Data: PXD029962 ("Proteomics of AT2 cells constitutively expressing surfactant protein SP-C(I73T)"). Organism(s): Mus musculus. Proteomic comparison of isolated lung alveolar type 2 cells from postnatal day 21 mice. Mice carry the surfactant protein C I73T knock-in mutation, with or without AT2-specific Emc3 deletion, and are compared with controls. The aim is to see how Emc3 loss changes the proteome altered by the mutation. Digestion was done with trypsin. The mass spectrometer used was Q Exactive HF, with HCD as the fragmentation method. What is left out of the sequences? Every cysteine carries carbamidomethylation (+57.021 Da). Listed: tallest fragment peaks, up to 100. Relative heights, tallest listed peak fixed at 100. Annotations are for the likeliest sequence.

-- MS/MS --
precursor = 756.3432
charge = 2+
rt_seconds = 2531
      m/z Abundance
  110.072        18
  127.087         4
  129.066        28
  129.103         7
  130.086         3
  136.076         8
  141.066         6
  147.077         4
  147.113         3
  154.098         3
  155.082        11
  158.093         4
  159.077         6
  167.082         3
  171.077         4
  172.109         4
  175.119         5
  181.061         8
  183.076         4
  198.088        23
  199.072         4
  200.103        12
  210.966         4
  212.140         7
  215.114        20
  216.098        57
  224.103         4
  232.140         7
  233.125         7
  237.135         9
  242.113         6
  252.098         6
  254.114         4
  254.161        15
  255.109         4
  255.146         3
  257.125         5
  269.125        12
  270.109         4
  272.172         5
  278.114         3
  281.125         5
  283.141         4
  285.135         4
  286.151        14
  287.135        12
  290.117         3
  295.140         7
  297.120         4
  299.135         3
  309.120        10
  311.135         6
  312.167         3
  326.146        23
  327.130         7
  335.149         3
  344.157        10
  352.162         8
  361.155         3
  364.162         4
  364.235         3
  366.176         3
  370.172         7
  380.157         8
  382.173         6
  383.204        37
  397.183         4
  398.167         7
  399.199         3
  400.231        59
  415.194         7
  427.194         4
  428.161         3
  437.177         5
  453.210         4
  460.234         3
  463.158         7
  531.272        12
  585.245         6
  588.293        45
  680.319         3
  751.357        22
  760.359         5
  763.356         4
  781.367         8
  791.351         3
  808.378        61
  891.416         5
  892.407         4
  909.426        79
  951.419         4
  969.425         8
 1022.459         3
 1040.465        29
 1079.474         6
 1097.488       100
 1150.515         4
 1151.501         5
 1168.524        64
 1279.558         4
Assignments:
147.077 y1 +Q
400.231 y3 +PR
531.272 y4 +M
588.293 y5 +G
751.357 y6 +Y
808.378 y7 +G
909.426 y8 +T
1040.465 y9 +M
1097.488 y10 +G
1168.524 y11 +A
129.066 b2 +GA
216.098 b3 +S
344.157 b4 +Q
415.194 b5 +A
286.151 y2-NH3
383.204 y3-NH3
791.351 y7-NH3
891.416 y8-H2O
892.407 y8-NH3
1022.459 y9-H2O
1079.474 y10-H2O
1150.515 y11-H2O
1151.501 y11-NH3
1279.558 y12-NH3
198.088 b3-H2O
326.146 b4-H2O
327.130 b4-NH3
397.183 b5-H2O
398.167 b5-NH3
585.245 b7-H2O
141.066 int(AS-H2O)
159.077 int(AS)
172.109 int(QA-CO)
200.103 int(QA)
254.161 int(PR)
257.125 int(QAG)
269.125 int(ASQ-H2O)
278.114 int(GYG)
287.135 int(ASQ)
290.117 int(GMT)
361.155 int(AGMT)
136.076 Imm-Y
Best candidate: GASQAGMTGYGMPRQ 0.99
Elemental formula: C61H98N20O21S2
Calculated mass: 1510.6657 Da
Precursor mass error: +4.1 ppm
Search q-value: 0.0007
Observed mass: 1510.672 Da
Cleavage: one end was not made by the enzyme
Residues the ladder does not order: G1-A2, P13-R14